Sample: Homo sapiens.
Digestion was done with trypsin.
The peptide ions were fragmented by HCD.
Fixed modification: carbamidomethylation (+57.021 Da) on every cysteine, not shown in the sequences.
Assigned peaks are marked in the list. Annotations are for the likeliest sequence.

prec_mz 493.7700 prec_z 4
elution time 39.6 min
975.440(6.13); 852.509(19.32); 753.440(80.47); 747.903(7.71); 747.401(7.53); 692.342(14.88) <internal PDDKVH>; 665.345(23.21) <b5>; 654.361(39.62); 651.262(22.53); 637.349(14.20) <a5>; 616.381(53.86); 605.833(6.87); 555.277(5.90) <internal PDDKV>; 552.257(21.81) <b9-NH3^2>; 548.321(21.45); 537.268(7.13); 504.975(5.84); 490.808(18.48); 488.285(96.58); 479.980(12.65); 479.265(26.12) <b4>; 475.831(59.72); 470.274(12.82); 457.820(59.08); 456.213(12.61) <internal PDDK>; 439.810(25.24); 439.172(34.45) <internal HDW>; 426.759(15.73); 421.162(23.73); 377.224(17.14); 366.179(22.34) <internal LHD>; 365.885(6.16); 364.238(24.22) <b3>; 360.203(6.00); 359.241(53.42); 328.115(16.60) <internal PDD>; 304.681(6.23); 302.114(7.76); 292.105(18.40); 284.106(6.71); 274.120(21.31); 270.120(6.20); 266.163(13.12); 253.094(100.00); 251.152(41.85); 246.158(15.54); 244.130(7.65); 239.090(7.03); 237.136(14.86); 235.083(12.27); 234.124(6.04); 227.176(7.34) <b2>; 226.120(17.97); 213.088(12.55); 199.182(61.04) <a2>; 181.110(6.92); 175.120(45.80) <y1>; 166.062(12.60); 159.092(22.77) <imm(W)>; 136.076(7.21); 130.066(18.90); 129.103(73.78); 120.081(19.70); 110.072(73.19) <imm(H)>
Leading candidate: ILHDWPDDKVHKLLSR - 90%
Modified residues: none
Mass error: -9.2 ppm
Share of listed intensity explained: 27%
Bonds covered: 5 of 15
Source protein: Probable bifunctional dTTP/UTP pyrophosphatase/methyltransferase protein (ASMTL, O95671)
Taxon: Homo sapiens
Precursor neutral mass: 1971.051 Da
Residues whose order the peaks leave open: P6-S15